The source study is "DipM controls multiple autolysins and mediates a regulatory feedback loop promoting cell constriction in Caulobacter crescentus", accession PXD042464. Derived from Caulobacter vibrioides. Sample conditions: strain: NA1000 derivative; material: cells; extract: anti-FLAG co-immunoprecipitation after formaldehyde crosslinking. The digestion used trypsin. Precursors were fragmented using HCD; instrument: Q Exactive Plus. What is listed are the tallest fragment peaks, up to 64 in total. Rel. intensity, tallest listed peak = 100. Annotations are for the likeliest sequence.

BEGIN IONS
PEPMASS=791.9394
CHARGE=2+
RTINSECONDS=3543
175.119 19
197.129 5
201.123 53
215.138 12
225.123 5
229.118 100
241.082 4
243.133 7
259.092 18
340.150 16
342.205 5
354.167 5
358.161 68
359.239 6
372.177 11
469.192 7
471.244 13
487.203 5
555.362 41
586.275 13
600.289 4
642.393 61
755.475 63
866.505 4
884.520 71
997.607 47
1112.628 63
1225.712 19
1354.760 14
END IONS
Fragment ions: {"y1": 175.119, "int(PV)": 197.129, "a2": 201.123, "int(EL-CO)": 215.138, "int(EL-H2O)": 225.123, "b2": 229.118, "int(EE-H2O)": 241.082, "int(EL)": 243.133, "int(EE)": 259.092, "b3-H2O": 340.150, "int(LDL)": 342.205, "int(EEL-H2O)": 354.167, "b3": 358.161, "y3": 359.239, "int(EEL)": 372.177, "b4": 471.244, "int(EELD)": 487.203, "y5": 555.362, "b5": 586.275, "y6": 642.393, "y7": 755.475, "y8-H2O": 866.505, "y8": 884.520, "y9": 997.607, "y10": 1112.628, "y11": 1225.712, "y12": 1354.760}
Candidate: VEELDLELSPVLAR
Confidence in the match: high
Monoisotopic mass: 1581.8614 Da
Precursor mass error: +1.8 ppm
Bond coverage: 10 of 13
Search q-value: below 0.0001
Protein: Small ribosomal subunit protein bS6 (rpsF, B8GVN6)
Protein positions: 93-106
Organism: Caulobacter vibrioides
Residues the ladder does not order: V1-E2, P10-V11, L12-A13